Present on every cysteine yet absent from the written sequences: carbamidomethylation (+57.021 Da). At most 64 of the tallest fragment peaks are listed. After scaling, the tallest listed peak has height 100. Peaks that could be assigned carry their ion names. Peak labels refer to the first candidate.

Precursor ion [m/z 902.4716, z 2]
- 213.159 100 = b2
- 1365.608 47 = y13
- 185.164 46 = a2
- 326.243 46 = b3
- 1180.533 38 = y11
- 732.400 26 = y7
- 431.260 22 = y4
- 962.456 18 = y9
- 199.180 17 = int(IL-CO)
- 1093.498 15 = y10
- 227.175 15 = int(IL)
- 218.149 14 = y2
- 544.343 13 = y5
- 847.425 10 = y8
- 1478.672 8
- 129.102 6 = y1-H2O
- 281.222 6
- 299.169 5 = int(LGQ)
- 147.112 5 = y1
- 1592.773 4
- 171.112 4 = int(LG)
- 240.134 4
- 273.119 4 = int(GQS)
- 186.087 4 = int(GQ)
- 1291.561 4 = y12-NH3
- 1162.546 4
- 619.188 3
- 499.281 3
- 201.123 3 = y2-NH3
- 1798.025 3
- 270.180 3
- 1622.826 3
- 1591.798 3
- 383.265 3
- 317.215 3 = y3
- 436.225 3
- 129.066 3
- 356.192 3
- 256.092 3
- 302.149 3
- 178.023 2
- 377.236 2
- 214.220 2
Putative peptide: VILLGQSMDDGMINVAK
Est. probability: 99%
Formula: C77H134N20O25S2
Precursor mass error: +0.9 ppm
Intensity explained: 87%
Backbone bonds with an ion: 13 of 16
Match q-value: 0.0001
Protein: Telomerase protein component 1 (TEP1, Q99973)
Organism: Homo sapiens
Stretches of unproven order: V1-I2, G5-Q6, G11-M12

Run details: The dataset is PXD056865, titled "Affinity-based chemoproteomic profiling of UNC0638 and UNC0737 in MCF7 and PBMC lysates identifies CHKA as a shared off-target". The sample originates from Homo sapiens. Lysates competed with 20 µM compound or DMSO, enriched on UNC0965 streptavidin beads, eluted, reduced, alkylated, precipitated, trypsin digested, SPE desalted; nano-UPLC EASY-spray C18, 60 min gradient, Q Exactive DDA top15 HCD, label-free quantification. Sample conditions: strain: peripheral blood mononuclear cells; material: whole cell lysate; extract: affinity pull-down on immobilised UNC0965 (biotinylated UNC0638). Peptides were generated by digestion with trypsin. The peptides were measured on Q Exactive. Charge deconvolution was applied to those fragments whose charge was readable.